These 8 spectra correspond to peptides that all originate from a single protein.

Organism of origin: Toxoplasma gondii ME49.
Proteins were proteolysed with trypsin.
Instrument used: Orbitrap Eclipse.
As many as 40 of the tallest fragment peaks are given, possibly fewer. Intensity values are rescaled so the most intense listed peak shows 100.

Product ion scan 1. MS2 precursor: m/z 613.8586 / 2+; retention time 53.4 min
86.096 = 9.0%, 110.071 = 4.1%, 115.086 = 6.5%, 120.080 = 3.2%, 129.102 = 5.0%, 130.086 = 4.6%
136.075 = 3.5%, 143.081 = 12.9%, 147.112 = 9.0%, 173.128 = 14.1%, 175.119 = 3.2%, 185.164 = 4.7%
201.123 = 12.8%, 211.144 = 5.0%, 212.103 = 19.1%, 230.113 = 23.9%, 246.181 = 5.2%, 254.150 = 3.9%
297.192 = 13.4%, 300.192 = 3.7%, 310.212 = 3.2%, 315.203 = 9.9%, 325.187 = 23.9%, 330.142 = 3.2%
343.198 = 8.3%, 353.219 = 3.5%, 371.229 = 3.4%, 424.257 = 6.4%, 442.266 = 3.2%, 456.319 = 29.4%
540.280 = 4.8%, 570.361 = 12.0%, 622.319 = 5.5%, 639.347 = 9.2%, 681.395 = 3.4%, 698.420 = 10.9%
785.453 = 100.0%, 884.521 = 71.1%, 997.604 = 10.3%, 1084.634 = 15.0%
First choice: AASLVSQNPLVK
Estimated confidence: 0.99
Peak annotations: imm(L/I) (86.096), a2 (115.086), y1-H2O (129.102), y1-NH3 (130.086), b2 (143.081), y1 (147.112), int. SL-CO (173.128), int. SL (201.123), int. PL (211.144), b3-H2O (212.103), b3 (230.113), y2 (246.181), int. SLV (300.192), int. PLV (310.212), a4 (315.203), b4-H2O (325.187), int. SQN (330.142), b4 (343.198), int. ASLV (371.229), b5-H2O (424.257), b5 (442.266), y4 (456.319), y5 (570.361), b7-H2O (639.347), y6-NH3 (681.395), y6 (698.420), y7 (785.453), y8 (884.521), y9 (997.604), y10 (1084.634)

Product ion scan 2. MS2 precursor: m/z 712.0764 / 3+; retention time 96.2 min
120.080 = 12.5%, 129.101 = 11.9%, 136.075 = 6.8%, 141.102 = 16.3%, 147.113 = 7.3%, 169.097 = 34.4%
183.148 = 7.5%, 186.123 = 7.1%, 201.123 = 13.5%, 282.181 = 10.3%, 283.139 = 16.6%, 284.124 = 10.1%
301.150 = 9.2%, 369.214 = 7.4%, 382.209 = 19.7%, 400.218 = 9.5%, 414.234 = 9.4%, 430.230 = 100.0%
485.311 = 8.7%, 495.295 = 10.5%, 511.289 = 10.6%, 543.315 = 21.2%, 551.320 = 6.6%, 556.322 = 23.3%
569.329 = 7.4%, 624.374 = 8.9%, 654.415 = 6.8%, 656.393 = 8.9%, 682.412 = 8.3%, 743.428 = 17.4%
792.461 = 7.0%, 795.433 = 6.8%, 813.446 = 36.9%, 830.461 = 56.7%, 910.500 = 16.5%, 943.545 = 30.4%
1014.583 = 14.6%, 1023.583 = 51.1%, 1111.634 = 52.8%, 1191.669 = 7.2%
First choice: AGATVLGKDPLPALSSLLPGEK
Estimated confidence: 0.99
Peak annotations: y1-H2O (129.101), int. PA-CO (141.102), y1 (147.113), int. PA (169.097), int. GK (186.123), int. TV (201.123), int. LPA (282.181), b4-H2O (283.139), int. PGE (284.124), b4 (301.150), int. PALS (369.214), b5-H2O (382.209), b5 (400.218), int. LGKD (414.234), y4 (430.230), b6-H2O (495.295), y5 (543.315), y11^2+ (556.322), int. PALSSL (569.329), y6 (656.393), y7 (743.428), b9-H2O (795.433), b9 (813.446), y8 (830.461), b10 (910.500), y9 (943.545), y10 (1014.583), b11 (1023.583), y11 (1111.634), b13 (1191.669)

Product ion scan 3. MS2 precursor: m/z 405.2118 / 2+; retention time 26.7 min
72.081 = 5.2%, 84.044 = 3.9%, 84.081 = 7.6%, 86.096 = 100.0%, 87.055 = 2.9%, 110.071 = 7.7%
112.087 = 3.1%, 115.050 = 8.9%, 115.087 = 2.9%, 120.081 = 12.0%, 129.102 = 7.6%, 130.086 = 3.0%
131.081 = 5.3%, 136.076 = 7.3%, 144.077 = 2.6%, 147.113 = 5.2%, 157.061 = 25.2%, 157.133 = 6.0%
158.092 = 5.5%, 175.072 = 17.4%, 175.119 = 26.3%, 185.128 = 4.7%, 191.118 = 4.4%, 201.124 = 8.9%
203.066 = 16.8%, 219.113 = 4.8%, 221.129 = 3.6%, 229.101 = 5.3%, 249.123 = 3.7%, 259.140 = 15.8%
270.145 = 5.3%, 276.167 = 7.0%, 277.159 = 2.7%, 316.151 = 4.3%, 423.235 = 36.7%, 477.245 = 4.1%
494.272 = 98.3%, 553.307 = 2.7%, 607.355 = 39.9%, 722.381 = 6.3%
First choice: SDIAFTR
Estimated confidence: 0.99
Peak annotations: imm(L/I) (86.096), imm(R-NH3) (112.087), imm(F) (120.081), int. IA-CO (157.133), y1-NH3 (158.092), a2 (175.072), y1 (175.119), int. IA (185.128), int. AF-CO (191.118), b2 (203.066), int. AF (219.113), int. FT-CO (221.129), int. FT (249.123), y2-NH3 (259.140), y2 (276.167), b3 (316.151), y3 (423.235), y4-NH3 (477.245), y4 (494.272), y5 (607.355), y6 (722.381)

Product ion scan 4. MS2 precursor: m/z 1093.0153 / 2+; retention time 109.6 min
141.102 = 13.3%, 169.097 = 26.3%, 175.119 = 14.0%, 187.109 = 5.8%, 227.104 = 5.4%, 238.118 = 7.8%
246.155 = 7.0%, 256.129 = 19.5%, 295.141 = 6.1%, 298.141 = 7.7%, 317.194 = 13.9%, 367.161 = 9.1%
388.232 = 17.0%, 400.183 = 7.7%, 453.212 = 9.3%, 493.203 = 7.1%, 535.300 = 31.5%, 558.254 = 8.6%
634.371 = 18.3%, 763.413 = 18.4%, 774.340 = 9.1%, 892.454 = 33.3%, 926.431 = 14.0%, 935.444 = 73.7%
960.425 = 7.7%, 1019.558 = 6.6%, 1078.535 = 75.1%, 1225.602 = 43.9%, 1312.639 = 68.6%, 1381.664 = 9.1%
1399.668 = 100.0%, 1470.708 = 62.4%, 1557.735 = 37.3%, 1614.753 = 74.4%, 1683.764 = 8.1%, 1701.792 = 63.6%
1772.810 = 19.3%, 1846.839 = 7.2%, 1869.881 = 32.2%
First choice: VSEPASGSASSFWEEVFAAAR
Estimated confidence: 0.99
Peak annotations: b2-H2O (169.097), y1 (175.119), b2 (187.109), int. EP (227.104), int. PAS-H2O (238.118), y2 (246.155), int. PAS (256.129), b3-H2O (298.141), y3 (317.194), y4 (388.232), int. PASGS (400.183), y5 (535.300), y6 (634.371), y7 (763.413), y8 (892.454), y18-H2O^2+ (926.431), y18^2+ (935.444), b11 (960.425), y9 (1078.535), y10 (1225.602), y11 (1312.639), y12-H2O (1381.664), y12 (1399.668), y13 (1470.708), y14 (1557.735), y15 (1614.753), y16 (1701.792), y18 (1869.881)

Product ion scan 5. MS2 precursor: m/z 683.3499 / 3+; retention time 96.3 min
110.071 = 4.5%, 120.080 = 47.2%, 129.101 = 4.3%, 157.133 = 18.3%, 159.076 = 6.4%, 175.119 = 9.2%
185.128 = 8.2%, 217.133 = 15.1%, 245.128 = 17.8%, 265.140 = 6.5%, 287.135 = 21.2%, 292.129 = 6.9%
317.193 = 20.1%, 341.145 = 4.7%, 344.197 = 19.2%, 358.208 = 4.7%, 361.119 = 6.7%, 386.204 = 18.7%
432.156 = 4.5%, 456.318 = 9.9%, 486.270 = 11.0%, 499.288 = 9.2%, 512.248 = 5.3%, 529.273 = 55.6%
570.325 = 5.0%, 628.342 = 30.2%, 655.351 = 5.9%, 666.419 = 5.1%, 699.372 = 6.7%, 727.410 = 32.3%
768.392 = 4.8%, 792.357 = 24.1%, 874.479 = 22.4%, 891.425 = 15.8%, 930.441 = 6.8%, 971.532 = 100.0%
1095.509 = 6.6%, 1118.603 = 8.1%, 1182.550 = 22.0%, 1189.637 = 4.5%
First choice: SAQVIAEC(cam)AFPFVVPDAAR
Estimated confidence: 0.99
Peak annotations: imm(F) (120.080), int. IA-CO (157.133), b2 (159.076), y1 (175.119), int. IA (185.128), int. FP-CO (217.133), int. FP (245.128), y5^2+ (265.140), b3 (287.135), y3 (317.193), int. PFV (344.197), a4 (358.208), int. AEC(cam) (361.119), b4 (386.204), int. AEC(cam)A (432.156), y9^2+ (486.270), b5 (499.288), y5-NH3 (512.248), y5 (529.273), b6 (570.325), y6 (628.342), b7 (699.372), y7 (727.410), y8 (874.479), b9 (930.441), y9 (971.532), y10 (1118.603), y11 (1189.637)

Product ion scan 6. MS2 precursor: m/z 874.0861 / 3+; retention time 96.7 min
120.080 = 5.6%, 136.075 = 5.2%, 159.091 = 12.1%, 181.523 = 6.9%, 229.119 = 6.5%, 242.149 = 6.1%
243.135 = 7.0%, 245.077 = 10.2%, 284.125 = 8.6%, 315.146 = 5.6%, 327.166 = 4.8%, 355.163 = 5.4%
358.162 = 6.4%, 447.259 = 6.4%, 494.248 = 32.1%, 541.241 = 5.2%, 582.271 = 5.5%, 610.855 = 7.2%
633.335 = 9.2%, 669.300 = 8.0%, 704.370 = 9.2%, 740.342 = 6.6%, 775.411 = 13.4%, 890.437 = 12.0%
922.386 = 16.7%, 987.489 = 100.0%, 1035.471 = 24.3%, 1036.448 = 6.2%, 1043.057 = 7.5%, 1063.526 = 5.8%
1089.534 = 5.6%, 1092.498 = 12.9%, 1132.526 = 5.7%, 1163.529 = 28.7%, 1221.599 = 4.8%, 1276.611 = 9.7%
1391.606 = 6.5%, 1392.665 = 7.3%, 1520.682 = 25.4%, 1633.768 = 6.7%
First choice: GGWAYSHYIGAIDEIPDAAWQATK
Estimated confidence: 0.99
Peak annotations: imm(Y) (136.075), imm(W) (159.091), int. ID (229.119), int. IGA (242.149), int. EI (243.135), int. DE (245.077), int. PDA (284.125), int. WQ (315.146), int. PDAA (355.163), int. IDE (358.162), y4 (447.259), y9^2+ (494.248), int. PDAAW (541.241), b11^2+ (582.271), y5 (633.335), int. PDAAWQ (669.300), y6 (704.370), y7 (775.411), y8 (890.437), b8 (922.386), y9 (987.489), b9 (1035.471), b10 (1092.498), b11 (1163.529), b12 (1276.611), b14 (1520.682), b15 (1633.768)

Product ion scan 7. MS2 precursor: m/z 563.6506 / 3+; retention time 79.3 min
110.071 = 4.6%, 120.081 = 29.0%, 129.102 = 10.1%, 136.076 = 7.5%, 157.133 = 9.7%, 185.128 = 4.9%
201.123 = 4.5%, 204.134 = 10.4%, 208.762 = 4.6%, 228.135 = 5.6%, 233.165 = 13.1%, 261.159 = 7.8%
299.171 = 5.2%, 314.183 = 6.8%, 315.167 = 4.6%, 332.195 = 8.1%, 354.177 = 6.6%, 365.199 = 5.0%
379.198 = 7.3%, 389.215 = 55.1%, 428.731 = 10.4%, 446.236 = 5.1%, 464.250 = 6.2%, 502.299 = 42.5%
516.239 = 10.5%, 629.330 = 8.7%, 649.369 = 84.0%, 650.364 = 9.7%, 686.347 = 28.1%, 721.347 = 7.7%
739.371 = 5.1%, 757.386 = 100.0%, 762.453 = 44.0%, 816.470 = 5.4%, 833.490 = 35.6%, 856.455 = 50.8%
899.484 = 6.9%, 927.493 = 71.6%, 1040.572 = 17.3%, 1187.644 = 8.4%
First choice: KGSGEGIGAVAIFLGQGK
Estimated confidence: 0.99
Peak annotations: imm(F) (120.081), y1-H2O (129.102), int. AI-CO (157.133), int. AI (185.128), y2 (204.134), int. GIG (228.135), int. IF-CO (233.165), int. IF (261.159), int. LGQ (299.171), y3-H2O (314.183), b7^2+ (315.167), y3 (332.195), b9^2+ (379.198), y4 (389.215), b10^2+ (428.731), b11^2+ (464.250), y5 (502.299), b6 (516.239), b7 (629.330), y6 (649.369), b8 (686.347), b9-H2O (739.371), b9 (757.386), y7 (762.453), y8-NH3 (816.470), y8 (833.490), b10 (856.455), b11 (927.493), b12 (1040.572), b13 (1187.644)

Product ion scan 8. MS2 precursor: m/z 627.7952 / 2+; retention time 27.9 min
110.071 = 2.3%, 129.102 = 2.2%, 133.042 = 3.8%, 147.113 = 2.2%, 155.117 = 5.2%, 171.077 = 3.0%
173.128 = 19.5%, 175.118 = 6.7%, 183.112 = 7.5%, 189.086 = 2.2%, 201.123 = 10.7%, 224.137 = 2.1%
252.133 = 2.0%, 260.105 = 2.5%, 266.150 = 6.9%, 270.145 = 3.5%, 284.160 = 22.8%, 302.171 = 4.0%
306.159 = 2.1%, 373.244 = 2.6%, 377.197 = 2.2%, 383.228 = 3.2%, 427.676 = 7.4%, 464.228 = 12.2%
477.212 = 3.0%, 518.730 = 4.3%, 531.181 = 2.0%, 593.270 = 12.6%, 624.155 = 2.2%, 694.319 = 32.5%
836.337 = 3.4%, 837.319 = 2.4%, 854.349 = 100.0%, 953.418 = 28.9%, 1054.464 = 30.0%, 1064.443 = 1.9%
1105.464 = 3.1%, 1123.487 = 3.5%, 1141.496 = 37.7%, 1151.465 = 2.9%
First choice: ISTVC(cam)TESAMR
Estimated confidence: 0.99
Peak annotations: imm(C(cam)) (133.042), int. ST-H2O (171.077), a2 (173.128), y1 (175.118), b2-H2O (183.112), int. ST (189.086), b2 (201.123), int. VC(cam) (260.105), b3-H2O (284.160), b3 (302.171), y2 (306.159), y3 (377.197), b4-H2O (383.228), y7^2+ (427.676), y4 (464.228), y8^2+ (477.212), y9-H2O^2+ (518.730), y5 (593.270), y6 (694.319), y7-H2O (836.337), y7-NH3 (837.319), y7 (854.349), y8 (953.418), y9 (1054.464), y10-H2O (1123.487), y10 (1141.496)

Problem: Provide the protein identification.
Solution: ARID/BRIGHT DNA binding domain-containing protein (TGME49_246170, S8ERL9).